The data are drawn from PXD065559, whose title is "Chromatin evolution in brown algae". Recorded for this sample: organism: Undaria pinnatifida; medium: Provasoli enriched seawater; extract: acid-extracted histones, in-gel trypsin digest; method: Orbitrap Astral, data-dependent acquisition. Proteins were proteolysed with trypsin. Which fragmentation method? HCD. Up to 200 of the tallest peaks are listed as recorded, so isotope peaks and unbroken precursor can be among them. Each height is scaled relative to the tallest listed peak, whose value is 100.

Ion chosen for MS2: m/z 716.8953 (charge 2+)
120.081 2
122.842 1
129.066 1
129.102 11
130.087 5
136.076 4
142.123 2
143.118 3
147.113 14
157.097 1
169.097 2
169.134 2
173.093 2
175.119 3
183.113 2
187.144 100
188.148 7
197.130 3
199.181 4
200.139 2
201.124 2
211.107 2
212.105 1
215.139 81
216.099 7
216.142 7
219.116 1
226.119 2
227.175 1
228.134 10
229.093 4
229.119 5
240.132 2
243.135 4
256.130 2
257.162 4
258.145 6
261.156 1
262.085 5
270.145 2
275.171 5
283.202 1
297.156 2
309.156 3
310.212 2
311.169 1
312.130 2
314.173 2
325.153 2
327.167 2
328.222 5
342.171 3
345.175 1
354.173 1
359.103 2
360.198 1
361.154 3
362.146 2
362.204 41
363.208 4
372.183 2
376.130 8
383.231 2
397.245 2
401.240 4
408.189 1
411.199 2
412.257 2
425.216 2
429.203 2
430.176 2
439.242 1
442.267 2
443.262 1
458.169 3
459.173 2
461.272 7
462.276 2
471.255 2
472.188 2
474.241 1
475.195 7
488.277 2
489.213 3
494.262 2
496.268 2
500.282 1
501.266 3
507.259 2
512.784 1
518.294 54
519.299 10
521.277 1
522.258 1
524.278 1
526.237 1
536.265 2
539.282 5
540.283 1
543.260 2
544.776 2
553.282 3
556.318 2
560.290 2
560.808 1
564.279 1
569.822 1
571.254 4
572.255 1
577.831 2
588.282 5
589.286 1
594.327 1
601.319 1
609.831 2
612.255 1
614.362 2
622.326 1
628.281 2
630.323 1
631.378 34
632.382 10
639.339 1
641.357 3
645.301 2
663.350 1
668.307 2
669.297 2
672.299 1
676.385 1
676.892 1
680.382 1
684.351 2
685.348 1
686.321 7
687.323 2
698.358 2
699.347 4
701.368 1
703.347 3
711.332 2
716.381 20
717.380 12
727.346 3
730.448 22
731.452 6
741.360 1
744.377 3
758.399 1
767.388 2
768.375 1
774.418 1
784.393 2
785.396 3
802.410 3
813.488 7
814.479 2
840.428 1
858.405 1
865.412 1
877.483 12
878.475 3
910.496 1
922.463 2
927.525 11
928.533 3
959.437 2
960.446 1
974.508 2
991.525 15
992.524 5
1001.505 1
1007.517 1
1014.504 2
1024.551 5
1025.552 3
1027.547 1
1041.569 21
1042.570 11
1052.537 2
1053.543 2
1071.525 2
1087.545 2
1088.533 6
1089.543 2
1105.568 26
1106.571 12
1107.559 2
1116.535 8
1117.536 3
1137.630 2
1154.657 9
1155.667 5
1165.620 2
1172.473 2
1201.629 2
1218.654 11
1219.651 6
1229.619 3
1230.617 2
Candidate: TLINNM(ox)VIGVSQK
Reliability: 99%
Not ruled out: none
PTMs: oxidation on M6
Formula: C61H109N17O20S
Theoretical neutral mass: 1431.7756 Da
Precursor mass error: +0.3 ppm
Matched intensity: 71%
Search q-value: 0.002
Residues the ladder does not order: T1-L2
Peak annotations: 147.113 (y1), 275.171 (y2), 362.204 (y3), 461.272 (y4), 518.294 (y5), 631.378 (y6), 730.448 (y7), 877.483 (y8), 439.242 (y8 2+), 991.525 (y9), 496.268 (y9 2+), 1105.568 (y10), 1218.654 (y11), 609.831 (y11 2+), 215.139 (b2), 328.222 (b3), 442.267 (b4), 703.347 (b6), 802.410 (b7), 129.102 (y1-H2O), 130.087 (y1-NH3), 257.162 (y2-H2O), 258.145 (y2-NH3), 345.175 (y3-NH3), 443.262 (y4-H2O), 500.282 (y5-H2O), 501.266 (y5-NH3), 813.488 (y8-CH4SO), 927.525 (y9-CH4SO), 974.508 (y9-NH3), 1041.569 (y10-CH4SO), 1088.533 (y10-NH3), 544.776 (y10-NH3 2+), 1154.657 (y11-CH4SO), 1201.629 (y11-NH3), 577.831 (y11-CH4SO 2+), 601.319 (y11-NH3 2+), 197.130 (b2-H2O), 310.212 (b3-H2O), 539.282 (b5-NH3), 686.321 (b6-NH3), 187.144 (a2), 774.418 (a7), 157.097 (internal-GV), 199.181 (internal-LI-CO), 200.139 (internal-IN-CO), 216.099 (internal-SQ), 227.175 (internal-LI), 228.134 (internal-IN), 229.093 (internal-NN), 262.085 (internal-NM(ox)), 360.198 (internal-M(ox)VI), 361.154 (internal-NM(ox)V), 376.130 (internal-NNM(ox)), 474.241 (internal-NM(ox)VI), 475.195 (internal-NNM(ox)V), 489.213 (internal-INNM(ox)), 188.148 (a2 M+1), 216.142 (b2 M+1), 363.208 (y3 M+1), 462.276 (y4 M+1), 519.299 (y5 M+1), 540.283 (b5-NH3 M+1), 632.382 (y6 M+1), 687.323 (b6-NH3 M+1), 731.452 (y7 M+1), 928.533 (y9-CH4SO M+1), 992.524 (y9 M+1), 1042.570 (y10-CH4SO M+1), 1089.543 (y10-NH3 M+1), 1106.571 (y10 M+1), 1155.667 (y11-CH4SO M+1), 1219.651 (y11 M+1)